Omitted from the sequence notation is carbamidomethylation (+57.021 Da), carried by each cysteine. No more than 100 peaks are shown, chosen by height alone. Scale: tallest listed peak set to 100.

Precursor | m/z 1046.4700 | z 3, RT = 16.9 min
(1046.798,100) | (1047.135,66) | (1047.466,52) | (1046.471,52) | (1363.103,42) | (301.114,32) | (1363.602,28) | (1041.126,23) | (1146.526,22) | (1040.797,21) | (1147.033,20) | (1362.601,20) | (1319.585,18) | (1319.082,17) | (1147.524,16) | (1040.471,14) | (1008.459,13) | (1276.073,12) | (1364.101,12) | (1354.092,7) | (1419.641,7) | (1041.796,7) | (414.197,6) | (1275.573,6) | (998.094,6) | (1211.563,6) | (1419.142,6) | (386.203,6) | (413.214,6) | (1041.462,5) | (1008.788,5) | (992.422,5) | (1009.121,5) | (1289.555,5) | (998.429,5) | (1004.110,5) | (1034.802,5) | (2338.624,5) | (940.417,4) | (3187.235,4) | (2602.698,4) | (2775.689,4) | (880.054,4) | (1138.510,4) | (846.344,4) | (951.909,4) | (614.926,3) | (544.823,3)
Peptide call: N[+0.9840]GQISSEEPKQEEEREQGSDEISHHEK - strong, 85%
PTMs: deamidation on N1
Explained intensity: 84%
Bonds covered: 7 of 26
Source protein: Caldesmon (CALD1, Q05682)
Protein positions: 230-256
Measured neutral mass: 3136.388 Da
Residues the ladder does not order: N1-Q3, P9-Q17, G18-H24, H25-K27
Identified fragments: b3 (301.114); a4 (386.203); y3 (413.214); b4 (414.197); b8 (846.344); parent-H2O 3+ (1040.471); parent-H2O 3+ isotope (1040.797); parent-H2O 3+ 2nd isotope (1041.126); parent-H2O 3+ 3rd isotope (1041.462); parent 3+ (1046.471); parent 3+ isotope (1046.798); parent 3+ 2nd isotope (1047.135); parent 3+ 3rd isotope (1047.466); y10 (1138.510); y19 2+ (1146.526); y19 2+ isotope (1147.033); y21 2+ (1275.573); y21 2+ isotope (1276.073); y22 2+ (1319.082); y22 2+ isotope (1319.585); b24-H2O 2+ (1354.092); y23 2+ (1362.601); b24 2+ (1363.103); b24 2+ isotope (1363.602); b24 2+ 2nd isotope (1364.101); y24 2+ (1419.142); y24 2+ isotope (1419.641)

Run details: The sample was obtained from Homo sapiens. Experimental condition: material: saphenous vein tissue; clinical group: varicose vein; extract: 4 M guanidine hydrochloride extract. Proteins were proteolysed with trypsin. Acquired with HCD fragmentation.